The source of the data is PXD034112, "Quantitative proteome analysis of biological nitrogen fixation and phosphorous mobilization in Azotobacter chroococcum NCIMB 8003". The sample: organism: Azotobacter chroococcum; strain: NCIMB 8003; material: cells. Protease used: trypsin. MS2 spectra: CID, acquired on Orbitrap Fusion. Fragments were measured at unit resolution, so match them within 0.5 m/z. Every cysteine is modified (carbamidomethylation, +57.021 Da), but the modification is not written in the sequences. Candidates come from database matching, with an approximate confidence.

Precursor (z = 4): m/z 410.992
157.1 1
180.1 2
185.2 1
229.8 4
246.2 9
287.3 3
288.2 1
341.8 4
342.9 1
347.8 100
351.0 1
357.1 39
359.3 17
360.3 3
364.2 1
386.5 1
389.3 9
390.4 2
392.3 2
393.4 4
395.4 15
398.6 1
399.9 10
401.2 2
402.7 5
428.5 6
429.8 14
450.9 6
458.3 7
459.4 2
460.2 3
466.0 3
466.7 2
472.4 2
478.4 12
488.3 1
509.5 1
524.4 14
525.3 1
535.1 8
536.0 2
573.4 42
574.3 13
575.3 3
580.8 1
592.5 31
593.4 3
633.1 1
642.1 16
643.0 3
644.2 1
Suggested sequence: ILAHHTGQPIDVIAR
Est. probability: 0.85
Next best: ILAHHTGQPLDVIAR 0.15
Modified residues: none | Formula: C73H121N23O20 | Calculated monoisotopic mass: 1639.9158 Da | Bond coverage: 6 of 14 | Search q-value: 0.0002 | Measured neutral mass: 1639.939 Da
Peak identities, assuming the first: 573.4 = y5 | 357.1 = b10+++ or b7-H2O++ | 592.5 = b11++ | 359.3 = y3 | 642.1 = b12++ | 395.4 = b11+++ | 429.8 = b8++ | 574.3 = y5 isotope | 478.4 = b9++ | 246.2 = y2 | 535.1 = b10++ | 458.3 = y4 | 229.8 = y4++ | 360.3 = y3 isotope | 459.4 = y4 isotope | 392.3 = y7++